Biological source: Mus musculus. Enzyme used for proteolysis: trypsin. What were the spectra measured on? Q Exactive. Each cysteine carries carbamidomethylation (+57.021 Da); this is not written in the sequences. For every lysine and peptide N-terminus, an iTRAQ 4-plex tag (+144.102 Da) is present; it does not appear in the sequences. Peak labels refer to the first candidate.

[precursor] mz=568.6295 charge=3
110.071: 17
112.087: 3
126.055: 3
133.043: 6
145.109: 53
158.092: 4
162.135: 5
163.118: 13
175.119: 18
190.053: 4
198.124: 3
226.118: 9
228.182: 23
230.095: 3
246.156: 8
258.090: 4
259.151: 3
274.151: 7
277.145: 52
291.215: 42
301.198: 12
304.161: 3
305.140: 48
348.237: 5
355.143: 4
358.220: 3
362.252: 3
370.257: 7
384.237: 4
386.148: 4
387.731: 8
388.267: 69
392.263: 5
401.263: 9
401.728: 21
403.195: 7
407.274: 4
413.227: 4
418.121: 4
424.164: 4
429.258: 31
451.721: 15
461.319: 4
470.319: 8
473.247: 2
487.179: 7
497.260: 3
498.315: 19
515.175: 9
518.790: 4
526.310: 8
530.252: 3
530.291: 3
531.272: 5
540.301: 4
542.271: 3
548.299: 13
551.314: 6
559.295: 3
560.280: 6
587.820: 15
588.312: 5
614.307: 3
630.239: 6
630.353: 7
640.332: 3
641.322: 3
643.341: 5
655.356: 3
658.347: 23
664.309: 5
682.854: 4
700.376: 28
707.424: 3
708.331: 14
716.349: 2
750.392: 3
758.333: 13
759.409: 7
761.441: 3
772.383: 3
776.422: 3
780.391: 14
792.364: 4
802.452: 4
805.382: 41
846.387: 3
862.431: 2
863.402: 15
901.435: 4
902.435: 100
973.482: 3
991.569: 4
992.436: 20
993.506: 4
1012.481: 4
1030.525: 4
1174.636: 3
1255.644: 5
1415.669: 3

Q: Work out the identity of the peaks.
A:
immonium C(cam) 133.043
cleaved tag 145.109
PQ-CO internal 198.124
PQ internal 226.118
PC-CO internal 230.095
PC internal 258.090
a1 277.145
y1 291.215
b1 305.140
PPC internal 355.143
y2-H2O 370.257
y2 388.267
QK internal 401.263
b4++ 401.728
y5++ 403.195
PCC internal 418.121
y6++ 451.721
PQK internal 498.315
PPCC internal 515.175
b3 530.252
y3-H2O 530.291
y3-NH3 531.272
y3 548.299
y7++ 587.820
y8-NH3++ 643.341
y9++ 700.376
y4 708.331
b4 802.452
y5 805.382
y6 902.435
y7 1174.636

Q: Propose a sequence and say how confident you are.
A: CPQKPPCCPK (firm)

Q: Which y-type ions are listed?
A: y1, y2, y3, y4, y5, y6, y7 and y9.